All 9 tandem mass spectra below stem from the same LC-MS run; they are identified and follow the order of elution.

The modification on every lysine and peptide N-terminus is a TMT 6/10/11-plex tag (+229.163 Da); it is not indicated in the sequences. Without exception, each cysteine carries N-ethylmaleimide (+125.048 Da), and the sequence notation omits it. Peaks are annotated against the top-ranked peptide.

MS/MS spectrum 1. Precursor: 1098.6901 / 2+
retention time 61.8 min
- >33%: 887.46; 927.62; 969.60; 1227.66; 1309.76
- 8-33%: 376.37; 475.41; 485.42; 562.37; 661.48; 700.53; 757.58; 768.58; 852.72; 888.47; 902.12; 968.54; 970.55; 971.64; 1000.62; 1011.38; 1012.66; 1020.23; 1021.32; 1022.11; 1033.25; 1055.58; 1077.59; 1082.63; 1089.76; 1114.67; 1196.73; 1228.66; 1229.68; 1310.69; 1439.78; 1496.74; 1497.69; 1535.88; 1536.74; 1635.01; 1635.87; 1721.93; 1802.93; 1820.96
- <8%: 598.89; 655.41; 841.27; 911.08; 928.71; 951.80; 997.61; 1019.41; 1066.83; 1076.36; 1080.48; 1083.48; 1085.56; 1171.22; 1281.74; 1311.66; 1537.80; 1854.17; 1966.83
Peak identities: y1 +K (376.37), y2 +V (475.41), y3 +S (562.37), y4 +V (661.48), y6 +PE (887.46), y7 +L (1000.62), y8 +N (1114.67), y9 +I (1227.66), y11 +PD (1439.78), y12 +G (1496.74), y13 +K (1854.17), y13^2+ (927.62), b2 +LK (700.53), b3 +G (757.58), b5 +PD (969.60), b6 +I (1082.63), b7 +N (1196.73), b7^2+ (598.89), b8 +L (1309.76), b8^2+ (655.41), b10 +PE (1535.88), b10^2+ (768.58), b11 +V (1635.01), b12 +S (1721.93), b13 +V (1820.96), b13^2+ (911.08), a8 (1281.74), precursor-H2O^2+ (1089.76), y6 iso1 (888.47), b5 iso1 (970.55), b6 iso1 (1083.48), y9 iso1 (1228.66), b8 iso1 (1310.69), y12 iso1 (1497.69), b10 iso1 (1536.74), b11 iso1 (1635.87)
First choice: LKGPDINLPEVSVK (99%)
Mods: only the fixed ones
Mass error: +7.2 ppm
Intensity explained: 74%
Bond coverage: 11 of 13
Protein match: AHNAK nucleoprotein (Ahnak, E9Q616)

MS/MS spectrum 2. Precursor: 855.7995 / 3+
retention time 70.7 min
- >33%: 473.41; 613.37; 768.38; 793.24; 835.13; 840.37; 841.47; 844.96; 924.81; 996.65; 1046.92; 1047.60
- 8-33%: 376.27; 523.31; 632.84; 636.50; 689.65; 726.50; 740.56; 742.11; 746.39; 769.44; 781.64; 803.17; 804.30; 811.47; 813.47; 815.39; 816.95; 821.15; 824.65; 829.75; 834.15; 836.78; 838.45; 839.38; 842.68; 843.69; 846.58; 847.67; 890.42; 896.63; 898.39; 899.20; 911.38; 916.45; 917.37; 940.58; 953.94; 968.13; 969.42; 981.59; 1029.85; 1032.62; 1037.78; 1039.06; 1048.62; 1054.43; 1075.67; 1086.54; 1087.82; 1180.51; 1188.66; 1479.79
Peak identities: y1 +K (376.27), y2 +P (473.41), b5 (768.38), b9 (1180.51), b11 +WL (1479.79), b11^2+ (740.56), b14^2+ +QVD (911.38), b15^2+ +L (968.13), b16^2+ +G (996.65), b17^2+ +T (1046.92), y5-H2O (726.50), y7-H2O (940.58), b13-H2O^2+ (844.96), y8 or b18-H2O^2+ (1086.54), b5 iso1 (769.44)
First choice: NPQAQPGEEWLQVDLGTPK (90%)
Mods: only the fixed ones
Mass error: +4.9 ppm
Intensity explained: 28%
Bond coverage: 8 of 18
Protein match: Neuropilin-2 (Nrp2, O35375)

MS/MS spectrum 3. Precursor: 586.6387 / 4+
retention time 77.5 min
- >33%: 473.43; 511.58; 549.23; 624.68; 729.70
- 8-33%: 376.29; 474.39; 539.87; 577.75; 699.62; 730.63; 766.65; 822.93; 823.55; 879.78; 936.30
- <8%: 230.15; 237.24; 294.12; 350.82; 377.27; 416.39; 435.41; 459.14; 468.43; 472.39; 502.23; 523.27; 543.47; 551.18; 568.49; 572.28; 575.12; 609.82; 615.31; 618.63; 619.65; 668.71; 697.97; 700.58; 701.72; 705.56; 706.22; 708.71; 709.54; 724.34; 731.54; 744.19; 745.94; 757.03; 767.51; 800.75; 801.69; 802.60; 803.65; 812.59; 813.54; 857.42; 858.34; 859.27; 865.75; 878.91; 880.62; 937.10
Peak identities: y1 +K (376.29), y8^2+ (699.62), y3-H2O (812.59), y1 iso1 (377.27)
First choice: LMDKVELLLPKK (85%); or other (15%)
Mods: only the fixed ones
Mass error: +4.7 ppm
Intensity explained: 5%
Bond coverage: 2 of 11
Protein match: Mitochondrial pyruvate carrier 2 (Mpc2, Q9D023)

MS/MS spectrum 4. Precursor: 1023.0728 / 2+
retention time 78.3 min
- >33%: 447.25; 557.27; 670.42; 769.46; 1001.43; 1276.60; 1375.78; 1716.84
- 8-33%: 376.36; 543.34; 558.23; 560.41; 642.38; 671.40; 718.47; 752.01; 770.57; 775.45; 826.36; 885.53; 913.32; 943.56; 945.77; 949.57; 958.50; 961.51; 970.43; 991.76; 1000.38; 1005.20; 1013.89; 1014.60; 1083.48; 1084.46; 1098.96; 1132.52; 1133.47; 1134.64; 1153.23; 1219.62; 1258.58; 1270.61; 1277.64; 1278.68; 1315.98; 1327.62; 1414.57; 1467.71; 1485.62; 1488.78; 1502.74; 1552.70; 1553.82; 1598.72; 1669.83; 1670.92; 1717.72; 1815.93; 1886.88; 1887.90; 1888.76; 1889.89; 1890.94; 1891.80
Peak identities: y1 +K (376.36), y2 +A (447.25), y3 +I (560.41), y5 +SA (718.47), y6 +G (775.45), y7 +W (961.51), y9 +GN (1132.52), y10 +S (1219.62), y11 +G (1276.60), y12 +V (1375.78), y13 +I (1488.78), y14 +C (1716.84), b2 +VC (557.27), b3 +I (670.42), b4 +V (769.46), b5 +G (826.36), b6 +S (913.32), b7 +G (970.43), b8 +N (1084.46), b9 +W (1270.61), b10 +G (1327.62), b11 +S (1414.57), b12 +A (1485.62), b13 +I (1598.72), b14 +A (1669.83), y3-NH3 (543.34), y11-H2O (1258.58), b12-H2O (1467.71), a3 (642.38), a6 (885.53), precursor-H2O^2+ (1013.89), b2 iso1 (558.23), b3 iso1 (671.40), b4 iso1 (770.57), y9 iso1 (1133.47), y11 iso1 (1277.64), b14 iso1 (1670.92), y14 iso1 (1717.72)
First choice: VCIVGSGNWGSAIAK (99%)
Mods: only the fixed ones
Mass error: +6.3 ppm
Intensity explained: 69%
Bond coverage: 14 of 14
Protein match: Glycerol-3-phosphate dehydrogenase [NAD(+)], cytoplasmic (Gpd1, P13707)

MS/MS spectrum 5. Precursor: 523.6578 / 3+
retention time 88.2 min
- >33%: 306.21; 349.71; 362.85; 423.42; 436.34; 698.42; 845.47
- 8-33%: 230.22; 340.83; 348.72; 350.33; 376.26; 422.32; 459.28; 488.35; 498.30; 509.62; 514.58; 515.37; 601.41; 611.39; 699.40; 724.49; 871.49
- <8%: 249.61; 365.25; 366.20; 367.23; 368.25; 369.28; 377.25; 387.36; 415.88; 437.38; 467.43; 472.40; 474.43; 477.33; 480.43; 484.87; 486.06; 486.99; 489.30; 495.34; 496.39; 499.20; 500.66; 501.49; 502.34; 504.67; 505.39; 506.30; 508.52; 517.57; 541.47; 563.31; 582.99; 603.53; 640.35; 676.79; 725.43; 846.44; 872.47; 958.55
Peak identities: y3 +LVR (387.36), y4 +T (488.35), y5 +L (601.41), y6^2+ +P (349.71), y7 +F (845.47), y7^2+ (423.42), y8 +L (958.55), b2 +MH (498.30), b2^2+ (249.61), b3 +L (611.39), b3^2+ (306.21), b4 +L (724.49), b4^2+ (362.85), b5 +F (871.49), b5^2+ (436.34), b6^2+ +P (484.87), b7^2+ +L (541.47), y6-H2O^2+ (340.83), y6 or b10^2+ (698.42), y4 iso1 (489.30), b2 iso1 (499.20), b4 iso1 (725.43), y7 iso1 (846.44), b5 iso1 (872.47)
First choice: MHLLFPLTLVR (99%)
Mods: only the fixed ones
Mass error: +2.6 ppm
Intensity explained: 70%
Bond coverage: 7 of 10
Protein match: Transmembrane protein 59 (Tmem59, Q9QY73)

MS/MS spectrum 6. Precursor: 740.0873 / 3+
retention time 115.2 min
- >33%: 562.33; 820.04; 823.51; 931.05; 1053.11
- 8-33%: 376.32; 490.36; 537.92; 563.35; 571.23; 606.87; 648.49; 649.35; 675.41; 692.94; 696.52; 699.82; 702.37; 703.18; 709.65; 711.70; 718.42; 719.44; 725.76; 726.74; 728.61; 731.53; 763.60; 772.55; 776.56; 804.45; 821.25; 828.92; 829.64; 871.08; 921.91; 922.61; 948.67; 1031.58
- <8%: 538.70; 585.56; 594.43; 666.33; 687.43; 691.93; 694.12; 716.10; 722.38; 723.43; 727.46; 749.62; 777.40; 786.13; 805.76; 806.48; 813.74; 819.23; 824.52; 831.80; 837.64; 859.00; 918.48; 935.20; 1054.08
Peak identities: y1 +K (376.32), y2 +W (562.33), y3 +I (675.41), y4 +T (776.56), y8^2+ (594.43), b4 (819.23), b5 +V (918.48), b6 +L (1031.58), b11^2+ (772.55), b12^2+ +I (828.92), b13^2+ +W (921.91), b11-H2O^2+ (763.60), b12-H2O^2+ (820.04), y2 iso1 (563.35), y4 iso1 (777.40)
First choice: TCLM(ox)VLPSVQTIWK (90%)
Mods: oxidation on M4
Mass error: +4.2 ppm
Intensity explained: 37%
Bond coverage: 7 of 13
Protein match: Caveolin-2 (Cav2, Q9WVC3)

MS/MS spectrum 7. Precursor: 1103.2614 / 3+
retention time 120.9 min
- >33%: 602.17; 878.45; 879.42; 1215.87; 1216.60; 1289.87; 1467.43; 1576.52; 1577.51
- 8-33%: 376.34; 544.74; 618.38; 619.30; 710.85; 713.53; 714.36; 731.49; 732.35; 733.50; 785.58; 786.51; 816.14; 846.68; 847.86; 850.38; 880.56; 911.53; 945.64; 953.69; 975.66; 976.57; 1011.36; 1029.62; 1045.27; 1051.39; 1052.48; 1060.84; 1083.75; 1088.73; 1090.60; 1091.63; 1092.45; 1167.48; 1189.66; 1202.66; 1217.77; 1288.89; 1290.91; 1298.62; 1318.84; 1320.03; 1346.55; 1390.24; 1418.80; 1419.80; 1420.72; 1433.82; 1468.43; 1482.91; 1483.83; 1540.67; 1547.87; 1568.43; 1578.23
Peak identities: y1 +K (376.34), y3 +LK (846.68), y5 +LE (1088.73), y6 +N (1202.66), y6^2+ (602.17), y8 +TD (1418.80), y11^2+ +CMQ (953.69), y16^2+ (1215.87), b4 (618.38), b5 +L (731.49), b6 +F (878.45), b8 +PD (1090.60), b9 +V (1189.66), b12^2+ +VNC (816.14), b14^2+ +MQ (945.64), b5-H2O (713.53), y4 or b7 (975.66), y15^2+ or b18^2+ (1167.48), b8 iso1 (1091.63), y8 iso1 (1419.80)
First choice: DVSSLFPDVVNCMQTDNLELKK (99%)
Mods: only the fixed ones
Mass error: +5.3 ppm
Intensity explained: 30%
Bond coverage: 12 of 21
Protein match: AP-2 complex subunit beta (Ap2b1, Q9DBG3)

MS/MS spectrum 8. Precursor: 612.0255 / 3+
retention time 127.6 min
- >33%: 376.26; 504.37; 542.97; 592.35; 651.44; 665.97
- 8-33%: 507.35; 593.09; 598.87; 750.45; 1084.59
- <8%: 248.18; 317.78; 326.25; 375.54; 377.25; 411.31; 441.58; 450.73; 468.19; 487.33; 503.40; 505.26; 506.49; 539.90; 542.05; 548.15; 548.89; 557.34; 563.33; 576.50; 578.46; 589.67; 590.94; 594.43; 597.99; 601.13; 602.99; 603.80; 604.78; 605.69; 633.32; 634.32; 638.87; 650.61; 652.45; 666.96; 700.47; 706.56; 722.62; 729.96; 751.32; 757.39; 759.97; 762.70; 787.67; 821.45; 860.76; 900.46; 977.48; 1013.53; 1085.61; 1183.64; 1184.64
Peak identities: y1 +K (376.26), y2 +Q (504.37), y3 +F (651.44), y4 +V (750.45), y5 +A (821.45), y5^2+ (411.31), b3 +CIE (700.47), b5 +SL (900.46), b5^2+ (450.73), b6 +I (1013.53), b6^2+ (507.35), b7 +A (1084.59), b7^2+ (542.97), b8 +V (1183.64), b8^2+ (592.35), b9^2+ +F (665.97), b10^2+ +Q (729.96), y2-NH3 (487.33), y3-NH3 (634.32), y1 iso1 (377.25), y2 iso1 (505.26), y3 iso1 (652.45), y4 iso1 (751.32), b7 iso1 (1085.61), b8 iso1 (1184.64)
First choice: CIESLIAVFQK (99%)
Mods: only the fixed ones
Mass error: +3.9 ppm
Intensity explained: 74%
Bond coverage: 7 of 10
Protein match: Protein S100-A11 (S100a11, P50543)

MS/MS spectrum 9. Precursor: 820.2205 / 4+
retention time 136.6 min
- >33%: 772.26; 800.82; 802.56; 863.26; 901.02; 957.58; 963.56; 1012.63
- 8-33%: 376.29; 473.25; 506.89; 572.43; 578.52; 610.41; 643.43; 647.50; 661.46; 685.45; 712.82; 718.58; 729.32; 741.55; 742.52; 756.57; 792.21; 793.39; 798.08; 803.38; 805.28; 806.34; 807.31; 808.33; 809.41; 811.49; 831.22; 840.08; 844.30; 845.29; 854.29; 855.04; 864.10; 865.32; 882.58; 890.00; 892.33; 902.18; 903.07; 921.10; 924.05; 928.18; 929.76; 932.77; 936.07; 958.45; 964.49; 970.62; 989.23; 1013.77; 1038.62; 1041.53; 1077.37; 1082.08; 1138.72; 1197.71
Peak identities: y1 +K (376.29), y3 +GC (661.46), y5 +GF (865.32), y17^2+ (1077.37), y17^3+ (718.58), b6 (1012.63), b6^2+ (506.89), b10^2+ (741.55), b14^2+ (932.77), b15^2+ +L (989.23), b18^3+ +AHE (772.26), b19^3+ +V (805.28), b6 iso1 (1013.77)
First choice: KGLIAAICAGPTALLAHEVGFGCK (99%)
Mods: only the fixed ones
Mass error: +5.9 ppm
Intensity explained: 22%
Bond coverage: 9 of 23
Protein match: Parkinson disease protein 7 homolog (Park7, Q99LX0)

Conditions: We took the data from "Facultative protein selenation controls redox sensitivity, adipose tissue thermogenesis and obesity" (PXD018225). Source species: Mus musculus. The study developed a mass spectrometric method to detect selenium incorporated into proteins in place of sulfur, focusing on thermogenic adipose tissue in mice. It examined facultative selenocysteine incorporation at cysteine sites such as UCP1 C253 and the effect of dietary selenium supplementation. Digest: trypsin. Instrument: LTQ Orbitrap Velos (fragmentation by CID). Fragment m/z values are accurate only to about 0.5.